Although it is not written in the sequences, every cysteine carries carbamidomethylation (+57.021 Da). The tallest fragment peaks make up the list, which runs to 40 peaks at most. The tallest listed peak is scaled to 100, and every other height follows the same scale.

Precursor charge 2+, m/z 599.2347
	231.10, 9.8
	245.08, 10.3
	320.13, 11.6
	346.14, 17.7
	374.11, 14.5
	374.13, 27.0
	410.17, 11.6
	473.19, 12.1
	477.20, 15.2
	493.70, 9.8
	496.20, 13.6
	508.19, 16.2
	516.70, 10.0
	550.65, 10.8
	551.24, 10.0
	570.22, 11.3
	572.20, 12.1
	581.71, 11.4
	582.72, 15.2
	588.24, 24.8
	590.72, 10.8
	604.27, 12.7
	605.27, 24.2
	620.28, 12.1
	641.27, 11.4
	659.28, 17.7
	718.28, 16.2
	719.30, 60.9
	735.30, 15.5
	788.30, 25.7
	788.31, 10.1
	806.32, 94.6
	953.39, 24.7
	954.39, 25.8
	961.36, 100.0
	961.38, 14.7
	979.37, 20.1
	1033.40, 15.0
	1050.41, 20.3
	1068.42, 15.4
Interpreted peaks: 961.36 [b8-H2O] | 806.32 [y7] | 719.30 [y6] | 374.13 [b3-H2O] | 954.39 [y8 13C] | 953.39 [y8] | 1050.41 [b9] | 979.37 [b8] | 1068.42 [y9] | 477.20 [y8²⁺] | 1033.40 [b9-NH3] | 604.27 [y5] | 590.72 [precursor-NH3²⁺] | 245.08 [b2] | 788.31 [y7-H2O] | 516.70 [b9-H2O²⁺]
Peptide call: EDFSDRNDAE
Confidence: very high, 99%
Formula: C47H68N14O23; Calculated monoisotopic mass: 1196.4582 Da; Error: -2.8 ppm; Backbone bonds with an ion: 7 of 9; Organism: Caulobacter vibrioides; Order taken from the database: R6-D8

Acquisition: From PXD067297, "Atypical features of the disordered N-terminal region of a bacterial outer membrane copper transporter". Material from Caulobacter vibrioides NA1000 was analysed. Experimental condition: strain: NA1000; medium: PYE. Digested with trypsin. The spectra were recorded on timsTOF Pro.